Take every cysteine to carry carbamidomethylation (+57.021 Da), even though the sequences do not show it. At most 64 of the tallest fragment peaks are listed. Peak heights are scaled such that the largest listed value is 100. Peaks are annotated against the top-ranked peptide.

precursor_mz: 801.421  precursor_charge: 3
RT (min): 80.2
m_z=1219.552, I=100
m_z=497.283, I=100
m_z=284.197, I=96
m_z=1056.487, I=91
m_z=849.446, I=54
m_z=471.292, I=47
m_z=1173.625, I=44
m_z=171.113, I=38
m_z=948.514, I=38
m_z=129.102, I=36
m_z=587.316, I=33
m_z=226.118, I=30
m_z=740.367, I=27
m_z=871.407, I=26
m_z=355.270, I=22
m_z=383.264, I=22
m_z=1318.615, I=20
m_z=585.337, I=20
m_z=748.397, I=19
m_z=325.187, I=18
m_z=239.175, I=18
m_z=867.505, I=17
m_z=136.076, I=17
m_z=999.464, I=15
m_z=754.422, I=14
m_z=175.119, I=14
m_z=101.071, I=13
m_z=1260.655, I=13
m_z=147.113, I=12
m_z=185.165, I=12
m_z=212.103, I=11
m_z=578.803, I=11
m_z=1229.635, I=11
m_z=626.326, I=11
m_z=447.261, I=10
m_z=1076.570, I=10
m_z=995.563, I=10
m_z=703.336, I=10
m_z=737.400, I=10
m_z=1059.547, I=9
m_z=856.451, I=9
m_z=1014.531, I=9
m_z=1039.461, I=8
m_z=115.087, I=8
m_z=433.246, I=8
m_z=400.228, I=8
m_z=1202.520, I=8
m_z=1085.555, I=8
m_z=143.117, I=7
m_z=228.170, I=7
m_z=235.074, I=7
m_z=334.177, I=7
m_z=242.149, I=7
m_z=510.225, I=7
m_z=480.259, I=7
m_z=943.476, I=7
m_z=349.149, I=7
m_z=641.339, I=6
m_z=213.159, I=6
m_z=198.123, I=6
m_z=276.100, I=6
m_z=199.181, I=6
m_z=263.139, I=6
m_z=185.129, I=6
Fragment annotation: 101.071 = imm(Q), 129.102 = y1-H2O, 136.076 = imm(Y), 147.113 = y1, 228.170 = b2, 325.187 = int PQV, 471.292 = y4, 578.803 = y10-NH3^2, 585.337 = y5, 587.316 = y10^2, 641.339 = b6, 703.336 = int PQVTYN, 737.400 = b7-NH3, 748.397 = y6, 754.422 = b7, 849.446 = y7, 867.505 = b8, 948.514 = y8, 995.563 = b9, 1059.547 = y9-NH3, 1076.570 = y9, 1173.625 = y10, 1229.635 = b11, 1260.655 = y11
Call: VKQNGNLLQM(+15.99)SPQVTYNPNLK
Confidence in the match: firm, 99%
Modified residues: oxidation on M10 | Calculated monoisotopic mass: 2401.2424 Da | Matched intensity: 37% | From protein: Sucrase-isomaltase, intestinal (Mgam, A0A571BF69) | Observed mass: 2401.241 Da | Order taken from the database: V1-K2, Q3-N6, P18-L20

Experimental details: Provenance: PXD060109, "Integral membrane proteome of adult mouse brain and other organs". Taxon: Mus musculus. Digestion of the proteins employed trypsin.